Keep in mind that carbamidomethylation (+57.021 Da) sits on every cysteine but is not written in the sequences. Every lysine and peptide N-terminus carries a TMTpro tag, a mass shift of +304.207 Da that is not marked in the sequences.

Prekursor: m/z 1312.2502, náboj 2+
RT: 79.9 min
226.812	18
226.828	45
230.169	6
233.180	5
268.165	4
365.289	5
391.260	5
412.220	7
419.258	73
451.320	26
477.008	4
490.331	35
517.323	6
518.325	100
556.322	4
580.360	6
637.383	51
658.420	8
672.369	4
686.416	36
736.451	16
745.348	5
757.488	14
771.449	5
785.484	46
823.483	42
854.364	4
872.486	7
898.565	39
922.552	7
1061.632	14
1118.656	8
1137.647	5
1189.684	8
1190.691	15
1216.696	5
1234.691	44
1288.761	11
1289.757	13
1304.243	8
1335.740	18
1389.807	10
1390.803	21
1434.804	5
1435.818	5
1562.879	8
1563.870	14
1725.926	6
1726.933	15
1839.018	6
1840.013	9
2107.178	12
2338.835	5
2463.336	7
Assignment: NVPAVIYGAVTPTNVSVGEK, near certain
Molecular formula: C106[13C]14H197N25[15N]4O35
Calculated mass: 2622.4878 Da
Matched intensity: 78%
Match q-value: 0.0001
Protein: Large ribosomal subunit protein bL25 (rplY, Q6MJR4)
Organism: Bdellovibrio bacteriovorus
Measured neutral mass: 2622.486 Da
Peaks accounted for:
226.812	18 [unknown]
226.828	45 [unknown]
230.169	6 [unknown]
233.180	5 [unknown]
268.165	4 [internal VPA]
365.289	5 [unknown]
391.260	5 [a1]
412.220	7 [internal PTNV]
419.258	73 [b1]
451.320	26 [y1]
477.008	4 [unknown]
490.331	35 [a2]
517.323	6 [unknown]
518.325	100 [b2]
556.322	4 [unknown]
580.360	6 [y2]
637.383	51 [y3]
658.420	8 [a4]
672.369	4 [unknown]
686.416	36 [b4]
736.451	16 [y4]
745.348	5 [unknown]
757.488	14 [a5]
771.449	5 [unknown]
785.484	46 [b5]
823.483	42 [y5]
854.364	4 [unknown]
872.486	7 [unknown]
898.565	39 [b6]
922.552	7 [y6]
1061.632	14 [b7]
1118.656	8 [b8]
1137.647	5 [y8]
1189.684	8 [b9]
1190.691	15 [unknown]
1216.696	5 [y9-H2O]
1234.691	44 [y9]
1288.761	11 [b10]
1289.757	13 [b10 isotope]
1304.243	8 [unknown]
1335.740	18 [y10]
1389.807	10 [b11]
1390.803	21 [unknown]
1434.804	5 [y11]
1435.818	5 [y11 isotope]
1562.879	8 [y13]
1563.870	14 [y13 isotope]
1725.926	6 [y14]
1726.933	15 [unknown]
1839.018	6 [y15]
1840.013	9 [y15 isotope]
2107.178	12 [unknown]
2338.835	5 [unknown]
2463.336	7 [unknown]

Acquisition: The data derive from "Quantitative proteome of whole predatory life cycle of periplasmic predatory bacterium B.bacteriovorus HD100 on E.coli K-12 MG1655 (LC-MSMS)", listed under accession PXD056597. The sample derives from Bdellovibrio bacteriovorus HD100. Sample conditions: strain: HD100 and K-12 MG1655; material: cell pellet; genotype: wild type; medium: Ca/HEPES buffer. Digestion of the proteins employed trypsin. Instrument | Orbitrap Fusion Lumos.